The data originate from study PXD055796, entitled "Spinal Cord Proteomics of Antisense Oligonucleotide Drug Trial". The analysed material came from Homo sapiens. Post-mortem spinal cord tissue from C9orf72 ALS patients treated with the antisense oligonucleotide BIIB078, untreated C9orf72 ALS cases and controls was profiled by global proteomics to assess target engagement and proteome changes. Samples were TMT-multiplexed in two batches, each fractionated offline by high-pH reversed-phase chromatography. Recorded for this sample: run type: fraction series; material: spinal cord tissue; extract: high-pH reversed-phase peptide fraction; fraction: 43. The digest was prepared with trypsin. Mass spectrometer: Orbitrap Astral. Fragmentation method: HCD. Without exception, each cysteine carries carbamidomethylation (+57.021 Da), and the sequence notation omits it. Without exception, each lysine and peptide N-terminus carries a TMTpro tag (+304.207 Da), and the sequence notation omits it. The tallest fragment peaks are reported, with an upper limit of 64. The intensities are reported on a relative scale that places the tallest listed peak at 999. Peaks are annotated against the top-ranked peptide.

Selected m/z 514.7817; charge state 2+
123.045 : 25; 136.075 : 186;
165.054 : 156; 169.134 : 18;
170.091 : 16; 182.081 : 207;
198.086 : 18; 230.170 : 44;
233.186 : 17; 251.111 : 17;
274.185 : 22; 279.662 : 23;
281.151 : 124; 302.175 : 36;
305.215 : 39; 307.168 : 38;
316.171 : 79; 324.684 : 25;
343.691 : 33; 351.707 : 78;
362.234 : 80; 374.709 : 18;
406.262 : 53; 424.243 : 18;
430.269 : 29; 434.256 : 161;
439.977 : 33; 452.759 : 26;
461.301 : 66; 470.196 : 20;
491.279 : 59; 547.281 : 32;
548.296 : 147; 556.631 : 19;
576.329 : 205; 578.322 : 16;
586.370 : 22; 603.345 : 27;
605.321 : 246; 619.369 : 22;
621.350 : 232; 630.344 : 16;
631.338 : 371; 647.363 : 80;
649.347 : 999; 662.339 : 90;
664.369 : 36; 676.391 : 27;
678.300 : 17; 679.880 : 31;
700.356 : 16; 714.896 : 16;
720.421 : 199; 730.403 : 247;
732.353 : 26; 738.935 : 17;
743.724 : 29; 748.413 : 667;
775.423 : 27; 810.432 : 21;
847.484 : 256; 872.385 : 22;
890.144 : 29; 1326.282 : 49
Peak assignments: 182.081 [y(1)] | 281.151 [y(2)] | 434.256 [b(1)] | 491.279 [b(2)] | 548.296 [b(3)] | 649.347 [b(4)] | 748.413 [b(5)] | 847.484 [b(6)] | 631.338 [b(4)-H2O] | 730.403 [b(5)-H2O] | 406.262 [a(1)] | 621.350 [a(4)] | 720.421 [a(5)] | 136.075 [imm Y] | 305.215 [cleaved tag]
Peptide candidates: {"EGGTVVY": "99%"}
Bond coverage: 6 of 6
Protein: Alpha-aminoadipic semialdehyde dehydrogenase (ALDH7A1, P49419)
Species: Homo sapiens
Specificity: one end was not made by the enzyme